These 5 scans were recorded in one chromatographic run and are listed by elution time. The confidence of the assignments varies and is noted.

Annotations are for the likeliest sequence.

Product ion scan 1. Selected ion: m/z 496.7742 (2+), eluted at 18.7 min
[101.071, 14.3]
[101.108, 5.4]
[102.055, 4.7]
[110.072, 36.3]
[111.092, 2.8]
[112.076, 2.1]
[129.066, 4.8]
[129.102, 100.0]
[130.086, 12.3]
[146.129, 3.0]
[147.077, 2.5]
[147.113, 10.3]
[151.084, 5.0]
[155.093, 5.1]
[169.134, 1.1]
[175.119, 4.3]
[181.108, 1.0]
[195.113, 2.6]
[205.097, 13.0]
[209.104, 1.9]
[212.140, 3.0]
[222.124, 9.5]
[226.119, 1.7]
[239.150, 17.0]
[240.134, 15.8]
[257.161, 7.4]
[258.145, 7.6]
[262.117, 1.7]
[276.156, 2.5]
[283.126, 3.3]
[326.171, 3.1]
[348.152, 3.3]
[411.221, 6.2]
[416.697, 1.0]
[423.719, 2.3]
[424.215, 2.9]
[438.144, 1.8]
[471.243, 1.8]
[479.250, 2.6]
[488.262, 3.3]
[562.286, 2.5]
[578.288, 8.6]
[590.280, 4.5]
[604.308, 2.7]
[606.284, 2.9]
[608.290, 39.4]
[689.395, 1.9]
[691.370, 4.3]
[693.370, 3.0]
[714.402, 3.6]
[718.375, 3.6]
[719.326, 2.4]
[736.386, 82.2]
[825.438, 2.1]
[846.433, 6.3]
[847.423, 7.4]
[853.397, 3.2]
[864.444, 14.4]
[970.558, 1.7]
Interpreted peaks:
immonium Q: 101.071
a1: 101.108
immonium E: 102.055
y1-H2O: 129.102
y1-NH3: 130.086
y1: 147.113
b2-H2O: 239.150
b2-NH3: 240.134
b2: 257.161
y2-H2O: 258.145
y2: 276.156
internal-PVE[+21.9819]: 348.152
b7^2: 423.719
y7-NH3^2: 424.215
p-NH3^2: 488.262
internal-PVE[+21.9819]IE: 590.280
b5: 604.308
y6-H2O: 718.375
y6: 736.386
b7: 846.433
y7-NH3: 847.423
y7: 864.444
Top hit: KQPVEIEK and a sodium ion in place of a proton (+21.982 Da), position not fixed by the fragments
Reliability: fairly high
Other candidates: n/a

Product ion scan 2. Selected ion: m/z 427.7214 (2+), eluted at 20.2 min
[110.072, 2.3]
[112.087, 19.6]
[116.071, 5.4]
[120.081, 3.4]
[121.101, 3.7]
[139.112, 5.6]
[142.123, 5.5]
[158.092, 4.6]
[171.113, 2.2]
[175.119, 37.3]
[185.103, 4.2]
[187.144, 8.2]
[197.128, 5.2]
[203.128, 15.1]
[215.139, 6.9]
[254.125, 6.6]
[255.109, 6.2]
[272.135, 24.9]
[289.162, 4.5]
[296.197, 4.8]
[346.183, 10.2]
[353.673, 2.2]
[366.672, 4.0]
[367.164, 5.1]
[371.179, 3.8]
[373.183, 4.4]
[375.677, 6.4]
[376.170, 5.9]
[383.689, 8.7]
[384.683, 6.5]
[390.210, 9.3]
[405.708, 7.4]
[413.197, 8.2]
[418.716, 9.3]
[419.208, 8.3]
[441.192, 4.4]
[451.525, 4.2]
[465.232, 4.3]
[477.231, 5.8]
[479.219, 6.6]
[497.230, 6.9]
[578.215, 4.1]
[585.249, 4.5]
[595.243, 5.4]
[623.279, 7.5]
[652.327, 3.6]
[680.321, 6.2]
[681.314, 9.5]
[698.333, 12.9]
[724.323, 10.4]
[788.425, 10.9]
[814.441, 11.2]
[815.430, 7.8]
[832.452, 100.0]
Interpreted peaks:
immonium R-NH3: 112.087
y1-NH3: 158.092
y1: 175.119
a2: 187.144
b2-H2O: 197.128
b2: 215.139
y2-NH3: 272.135
y2: 289.162
b3-H2O: 296.197
y6^2: 371.179
y3-NH3: 373.183
y3: 390.210
p-H2O^2: 418.716
p-NH3^2: 419.208
b4: 465.232
y5-NH3: 623.279
a6: 652.327
b6: 680.321
y6-NH3: 724.323
Top hit: LTVETNR, carrying a sodium ion in place of a proton (+21.982 Da) at an undetermined site
Reliability: fairly high
Other candidates: n/a

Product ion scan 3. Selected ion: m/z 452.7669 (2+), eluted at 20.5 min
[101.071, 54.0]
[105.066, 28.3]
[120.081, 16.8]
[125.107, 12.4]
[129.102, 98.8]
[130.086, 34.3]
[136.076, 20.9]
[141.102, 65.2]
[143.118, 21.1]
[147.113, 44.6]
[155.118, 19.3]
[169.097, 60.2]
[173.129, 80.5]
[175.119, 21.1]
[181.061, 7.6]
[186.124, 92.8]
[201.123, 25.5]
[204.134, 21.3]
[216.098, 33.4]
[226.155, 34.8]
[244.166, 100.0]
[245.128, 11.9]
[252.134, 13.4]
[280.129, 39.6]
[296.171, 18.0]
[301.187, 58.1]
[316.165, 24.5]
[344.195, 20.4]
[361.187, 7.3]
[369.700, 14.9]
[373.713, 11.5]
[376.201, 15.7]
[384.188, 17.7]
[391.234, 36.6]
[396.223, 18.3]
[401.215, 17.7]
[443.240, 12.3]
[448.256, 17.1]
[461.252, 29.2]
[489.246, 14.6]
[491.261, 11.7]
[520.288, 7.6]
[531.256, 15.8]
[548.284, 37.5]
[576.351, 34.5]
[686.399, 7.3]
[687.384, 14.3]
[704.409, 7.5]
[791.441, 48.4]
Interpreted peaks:
immonium Q: 101.071
immonium F: 120.081
y1-H2O: 129.102
y1-NH3: 130.086
y1: 147.113
a2: 173.129
b2: 201.123
y2-H2O: 226.155
y2: 244.166
a3: 301.187
y5-NH3^2: 344.195
y3: 391.234
y6^2: 396.223
internal-SQK[+57.0215]: 401.215
internal-QK[+57.0215]F: 461.252
internal-SQK[+57.0215]F: 548.284
y4: 576.351
y5-NH3: 687.384
y5: 704.409
y6: 791.441
Top hit: LSQK[+57.0215]FPK
Reliability: medium
Other candidates: n/a

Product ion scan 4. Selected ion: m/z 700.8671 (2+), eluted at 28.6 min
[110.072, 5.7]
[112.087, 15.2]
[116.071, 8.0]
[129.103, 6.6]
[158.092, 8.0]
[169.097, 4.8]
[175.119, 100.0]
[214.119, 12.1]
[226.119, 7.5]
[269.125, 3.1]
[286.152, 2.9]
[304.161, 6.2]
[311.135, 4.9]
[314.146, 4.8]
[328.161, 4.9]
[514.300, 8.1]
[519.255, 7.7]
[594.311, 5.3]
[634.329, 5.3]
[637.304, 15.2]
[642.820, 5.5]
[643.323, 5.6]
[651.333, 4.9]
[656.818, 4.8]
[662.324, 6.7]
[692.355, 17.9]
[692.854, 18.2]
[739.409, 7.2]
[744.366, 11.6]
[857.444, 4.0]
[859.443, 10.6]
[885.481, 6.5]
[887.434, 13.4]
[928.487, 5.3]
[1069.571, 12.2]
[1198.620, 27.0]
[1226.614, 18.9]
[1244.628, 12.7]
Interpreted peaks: no assignments
Top hit: none found

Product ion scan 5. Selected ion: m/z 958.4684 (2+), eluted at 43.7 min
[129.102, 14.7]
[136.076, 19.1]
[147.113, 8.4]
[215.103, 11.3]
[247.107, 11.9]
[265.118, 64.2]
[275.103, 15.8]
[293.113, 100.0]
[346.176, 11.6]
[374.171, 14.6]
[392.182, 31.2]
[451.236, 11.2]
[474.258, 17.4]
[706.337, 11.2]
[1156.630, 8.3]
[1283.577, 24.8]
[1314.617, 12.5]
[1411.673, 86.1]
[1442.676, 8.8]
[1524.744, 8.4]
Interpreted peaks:
y1-H2O: 129.102
immonium Y: 136.076
y1: 147.113
a2: 265.118
b2-H2O: 275.103
b2: 293.113
b3-H2O: 374.171
b3: 392.182
y4: 474.258
y12^2: 706.337
y11: 1314.617
y12: 1411.673
b12: 1442.676
y13: 1524.744
Top hit: EYVLPSFEVQVEPTEK and a sodium ion in place of a proton (+21.982 Da), position not fixed by the fragments
Reliability: low
Other candidates: n/a

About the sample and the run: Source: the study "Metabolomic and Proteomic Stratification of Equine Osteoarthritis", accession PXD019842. The sample was sourced from Equus caballus. Conditions of this sample: material: synovial fluid; extract: native (no depletion). enzyme=trypsin. Acquisition instrument: Q Exactive.